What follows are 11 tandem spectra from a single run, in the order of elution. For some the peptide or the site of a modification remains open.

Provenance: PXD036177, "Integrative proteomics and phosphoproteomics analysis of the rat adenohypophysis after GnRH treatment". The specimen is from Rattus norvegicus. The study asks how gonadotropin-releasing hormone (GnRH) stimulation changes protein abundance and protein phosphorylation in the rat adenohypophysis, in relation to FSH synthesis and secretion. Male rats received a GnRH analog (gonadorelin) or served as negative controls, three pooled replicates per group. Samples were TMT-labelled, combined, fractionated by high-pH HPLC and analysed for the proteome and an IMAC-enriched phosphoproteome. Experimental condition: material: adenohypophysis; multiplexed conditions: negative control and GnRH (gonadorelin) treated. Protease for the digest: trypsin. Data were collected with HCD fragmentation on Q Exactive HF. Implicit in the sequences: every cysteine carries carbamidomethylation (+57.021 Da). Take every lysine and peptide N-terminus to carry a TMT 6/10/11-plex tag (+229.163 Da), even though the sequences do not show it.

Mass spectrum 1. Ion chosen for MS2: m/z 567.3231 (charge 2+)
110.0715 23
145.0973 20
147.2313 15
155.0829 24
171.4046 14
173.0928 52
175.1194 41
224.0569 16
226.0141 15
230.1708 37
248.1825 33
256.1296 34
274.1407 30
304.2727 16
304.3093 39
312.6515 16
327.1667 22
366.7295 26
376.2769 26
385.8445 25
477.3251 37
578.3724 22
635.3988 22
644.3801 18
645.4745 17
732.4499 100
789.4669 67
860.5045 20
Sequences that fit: not identified

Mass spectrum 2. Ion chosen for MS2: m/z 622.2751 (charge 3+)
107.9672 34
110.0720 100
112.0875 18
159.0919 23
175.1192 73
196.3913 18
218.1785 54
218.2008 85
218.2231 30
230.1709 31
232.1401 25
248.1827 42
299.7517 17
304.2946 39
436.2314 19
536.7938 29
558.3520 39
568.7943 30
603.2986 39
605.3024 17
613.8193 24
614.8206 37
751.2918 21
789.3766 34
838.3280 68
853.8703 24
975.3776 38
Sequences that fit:
#1 SGDNWTHSCQQCR	90%
Marked peaks:
107.9672 34 ?
110.0720 100 immonium H
112.0875 18 immonium R-NH3
159.0919 23 immonium W
175.1192 73 y1
196.3913 18 ?
218.1785 54 ?
218.2008 85 ?
218.2231 30 ?
230.1709 31 cleaved tag
232.1401 25 ?
248.1827 42 ?
299.7517 17 ?
304.2946 39 ?
436.2314 19 ?
536.7938 29 ?
558.3520 39 ?
568.7943 30 ?
603.2986 39 b4
605.3024 17 ?
613.8193 24 ?
614.8206 37 ?
751.2918 21 y5
789.3766 34 b5
838.3280 68 y6
853.8703 24 ?
975.3776 38 y7

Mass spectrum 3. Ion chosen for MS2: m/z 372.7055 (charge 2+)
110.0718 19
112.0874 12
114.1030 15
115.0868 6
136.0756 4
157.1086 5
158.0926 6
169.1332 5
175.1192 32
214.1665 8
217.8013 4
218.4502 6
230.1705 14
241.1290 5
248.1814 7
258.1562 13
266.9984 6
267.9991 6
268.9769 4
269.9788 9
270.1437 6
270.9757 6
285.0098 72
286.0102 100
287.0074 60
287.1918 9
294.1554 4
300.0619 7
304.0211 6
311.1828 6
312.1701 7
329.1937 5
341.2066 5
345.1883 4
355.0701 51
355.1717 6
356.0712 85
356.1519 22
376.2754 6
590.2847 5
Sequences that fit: no reliable match

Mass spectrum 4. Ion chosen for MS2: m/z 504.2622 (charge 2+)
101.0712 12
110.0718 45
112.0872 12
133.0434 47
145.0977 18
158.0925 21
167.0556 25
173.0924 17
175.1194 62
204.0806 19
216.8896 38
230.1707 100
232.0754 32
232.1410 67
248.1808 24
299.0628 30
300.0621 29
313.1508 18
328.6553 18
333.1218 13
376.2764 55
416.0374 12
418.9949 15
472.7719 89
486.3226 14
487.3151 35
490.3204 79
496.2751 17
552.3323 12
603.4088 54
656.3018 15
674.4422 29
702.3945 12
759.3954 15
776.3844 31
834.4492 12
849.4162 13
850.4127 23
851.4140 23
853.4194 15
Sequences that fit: none found

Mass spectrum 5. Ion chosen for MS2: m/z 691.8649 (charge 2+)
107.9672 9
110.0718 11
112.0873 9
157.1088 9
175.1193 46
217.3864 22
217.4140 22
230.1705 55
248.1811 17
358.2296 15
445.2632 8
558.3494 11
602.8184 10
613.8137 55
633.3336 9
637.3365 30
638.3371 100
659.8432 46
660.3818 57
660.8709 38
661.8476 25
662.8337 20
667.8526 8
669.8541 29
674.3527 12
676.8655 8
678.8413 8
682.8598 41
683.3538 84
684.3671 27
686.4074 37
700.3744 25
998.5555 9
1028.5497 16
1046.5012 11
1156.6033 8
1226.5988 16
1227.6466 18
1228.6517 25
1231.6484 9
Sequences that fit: no peptide assigned

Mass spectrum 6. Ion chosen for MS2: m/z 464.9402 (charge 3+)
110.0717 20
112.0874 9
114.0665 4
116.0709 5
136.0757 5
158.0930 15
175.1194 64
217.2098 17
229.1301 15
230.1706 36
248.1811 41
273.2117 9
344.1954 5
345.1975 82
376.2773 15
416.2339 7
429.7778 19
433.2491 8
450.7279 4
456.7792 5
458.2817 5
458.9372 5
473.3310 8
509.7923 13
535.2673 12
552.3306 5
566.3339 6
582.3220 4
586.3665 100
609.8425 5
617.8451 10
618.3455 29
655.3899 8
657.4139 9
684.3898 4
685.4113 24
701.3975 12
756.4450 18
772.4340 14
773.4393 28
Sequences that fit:
#1 KGVDCLSR	75%
Marked peaks:
110.0717 20 ?
112.0874 9 immonium R-NH3
114.0665 4 ?
116.0709 5 ?
136.0757 5 ?
158.0930 15 y1-NH3
175.1194 64 y1
217.2098 17 ?
229.1301 15 ?
230.1706 36 cleaved tag
248.1811 41 ?
273.2117 9 ?
344.1954 5 ?
345.1975 82 ?
376.2773 15 ?
416.2339 7 ?
429.7778 19 b4^2
433.2491 8 ?
450.7279 4 ?
456.7792 5 ?
458.2817 5 ?
458.9372 5 precursor-H2O^3
473.3310 8 ?
509.7923 13 b5^2
535.2673 12 y4
552.3306 5 ?
566.3339 6 b6^2
582.3220 4 ?
586.3665 100 ?
609.8425 5 ?
617.8451 10 ?
618.3455 29 ?
655.3899 8 ?
657.4139 9 ?
684.3898 4 ?
685.4113 24 ?
701.3975 12 ?
756.4450 18 ?
772.4340 14 ?
773.4393 28 ?

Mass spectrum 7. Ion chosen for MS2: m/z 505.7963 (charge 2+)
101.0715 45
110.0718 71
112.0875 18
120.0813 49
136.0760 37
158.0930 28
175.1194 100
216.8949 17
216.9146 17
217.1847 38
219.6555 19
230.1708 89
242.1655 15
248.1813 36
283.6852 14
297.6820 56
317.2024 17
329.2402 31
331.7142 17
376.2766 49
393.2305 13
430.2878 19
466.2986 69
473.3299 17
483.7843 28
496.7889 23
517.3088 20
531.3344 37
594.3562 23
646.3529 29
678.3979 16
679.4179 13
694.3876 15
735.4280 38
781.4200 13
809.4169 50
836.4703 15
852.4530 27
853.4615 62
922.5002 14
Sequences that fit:
#1 SLTFGTR	80%
Marked peaks:
101.0715 45 ?
110.0718 71 ?
112.0875 18 immonium R-NH3
120.0813 49 immonium F
136.0760 37 ?
158.0930 28 y1-NH3
175.1194 100 y1
216.8949 17 ?
216.9146 17 ?
217.1847 38 ?
219.6555 19 ?
230.1708 89 cleaved tag
242.1655 15 ?
248.1813 36 ?
283.6852 14 ?
297.6820 56 ?
317.2024 17 b1
329.2402 31 ?
331.7142 17 ?
376.2766 49 ?
393.2305 13 ?
430.2878 19 b2
466.2986 69 ?
473.3299 17 ?
483.7843 28 ?
496.7889 23 precursor-H2O^2
517.3088 20 ?
531.3344 37 b3
594.3562 23 ?
646.3529 29 ?
678.3979 16 b4
679.4179 13 ?
694.3876 15 y6
735.4280 38 b5
781.4200 13 ?
809.4169 50 ?
836.4703 15 b6
852.4530 27 ?
853.4615 62 ?
922.5002 14 ?

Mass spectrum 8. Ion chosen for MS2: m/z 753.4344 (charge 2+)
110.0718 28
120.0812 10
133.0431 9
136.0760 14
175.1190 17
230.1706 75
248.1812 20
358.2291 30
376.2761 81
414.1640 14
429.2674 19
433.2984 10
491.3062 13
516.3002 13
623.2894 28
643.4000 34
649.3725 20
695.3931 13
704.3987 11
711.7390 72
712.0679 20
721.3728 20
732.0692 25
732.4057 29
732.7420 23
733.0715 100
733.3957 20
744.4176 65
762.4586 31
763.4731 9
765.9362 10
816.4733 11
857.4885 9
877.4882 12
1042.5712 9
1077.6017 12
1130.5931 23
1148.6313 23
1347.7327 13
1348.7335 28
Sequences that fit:
#1 QISEGLGSEK	50%
Marked peaks:
110.0718 28 ?
120.0812 10 ?
133.0431 9 ?
136.0760 14 ?
175.1190 17 ?
230.1706 75 cleaved tag
248.1812 20 ?
358.2291 30 b1
376.2761 81 y1
414.1640 14 ?
429.2674 19 ?
433.2984 10 ?
491.3062 13 ?
516.3002 13 ?
623.2894 28 ?
643.4000 34 ?
649.3725 20 y4
695.3931 13 ?
704.3987 11 ?
711.7390 72 ?
712.0679 20 ?
721.3728 20 ?
732.0692 25 ?
732.4057 29 ?
732.7420 23 ?
733.0715 100 ?
733.3957 20 ?
744.4176 65 b5
762.4586 31 y5
763.4731 9 ?
765.9362 10 ?
816.4733 11 ?
857.4885 9 b6
877.4882 12 ?
1042.5712 9 ?
1077.6017 12 ?
1130.5931 23 b9
1148.6313 23 y9
1347.7327 13 ?
1348.7335 28 ?

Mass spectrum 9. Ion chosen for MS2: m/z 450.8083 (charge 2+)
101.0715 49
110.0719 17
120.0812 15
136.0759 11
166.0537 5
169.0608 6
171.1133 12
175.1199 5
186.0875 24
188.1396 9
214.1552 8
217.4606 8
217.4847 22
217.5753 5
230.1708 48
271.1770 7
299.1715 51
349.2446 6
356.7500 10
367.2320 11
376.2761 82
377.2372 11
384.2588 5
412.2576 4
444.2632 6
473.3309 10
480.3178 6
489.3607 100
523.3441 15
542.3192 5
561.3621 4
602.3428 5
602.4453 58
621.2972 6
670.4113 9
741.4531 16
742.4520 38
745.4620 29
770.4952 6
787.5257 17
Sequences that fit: unassigned

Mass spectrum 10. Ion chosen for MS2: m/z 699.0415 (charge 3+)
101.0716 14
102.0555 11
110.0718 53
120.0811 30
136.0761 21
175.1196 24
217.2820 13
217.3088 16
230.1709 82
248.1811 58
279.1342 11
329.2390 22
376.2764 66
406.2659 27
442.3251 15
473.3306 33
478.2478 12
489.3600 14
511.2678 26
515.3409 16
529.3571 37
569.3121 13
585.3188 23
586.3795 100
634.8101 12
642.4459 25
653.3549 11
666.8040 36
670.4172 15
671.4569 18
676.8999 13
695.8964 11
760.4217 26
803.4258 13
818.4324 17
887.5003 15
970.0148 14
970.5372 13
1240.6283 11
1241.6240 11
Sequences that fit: unidentified

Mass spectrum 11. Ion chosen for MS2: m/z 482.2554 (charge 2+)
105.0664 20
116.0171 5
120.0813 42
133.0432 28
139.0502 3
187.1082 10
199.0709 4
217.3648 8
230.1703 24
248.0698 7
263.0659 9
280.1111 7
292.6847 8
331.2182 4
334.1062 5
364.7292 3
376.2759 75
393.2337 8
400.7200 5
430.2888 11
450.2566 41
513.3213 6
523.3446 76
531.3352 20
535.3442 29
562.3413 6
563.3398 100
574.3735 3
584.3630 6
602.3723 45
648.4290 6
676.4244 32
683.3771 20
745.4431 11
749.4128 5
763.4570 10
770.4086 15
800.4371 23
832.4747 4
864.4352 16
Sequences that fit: not identified